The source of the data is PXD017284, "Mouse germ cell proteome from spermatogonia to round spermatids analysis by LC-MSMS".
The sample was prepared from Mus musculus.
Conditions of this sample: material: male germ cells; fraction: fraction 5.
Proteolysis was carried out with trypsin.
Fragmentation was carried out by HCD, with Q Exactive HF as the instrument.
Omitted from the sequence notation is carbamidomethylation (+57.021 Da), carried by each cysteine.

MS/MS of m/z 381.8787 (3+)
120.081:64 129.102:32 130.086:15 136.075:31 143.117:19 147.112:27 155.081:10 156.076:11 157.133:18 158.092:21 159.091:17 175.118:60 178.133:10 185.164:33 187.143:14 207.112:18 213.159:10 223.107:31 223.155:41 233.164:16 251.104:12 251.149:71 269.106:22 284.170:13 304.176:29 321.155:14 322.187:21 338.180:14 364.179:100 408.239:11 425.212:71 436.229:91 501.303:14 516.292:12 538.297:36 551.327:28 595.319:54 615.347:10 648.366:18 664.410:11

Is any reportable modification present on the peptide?
The answer is no.

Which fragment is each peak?
136.075 [immonium Y]; 158.092 [y1-NH3]; 175.118 [y1]; 223.107 [int. SY-CO]; 223.155 [a2]; 251.104 [int. SY]; 251.149 [b2]; 304.176 [b3-H2O]; 321.155 [y2-NH3]; 322.187 [b3]; 338.180 [y2]; 425.212 [y3]; 436.229 [b4]; 538.297 [y4]; 595.319 [y5]

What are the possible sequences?
- HLANIGLSYR [very high, 99%]

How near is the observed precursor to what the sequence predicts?
Calc. m/z 381.8805, error -4.7 ppm.

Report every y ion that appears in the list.
y1, y2, y3, y4 and y5.

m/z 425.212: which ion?
mz=425.212; ion=y3; description=the last 3 residues (SYR), charge 1+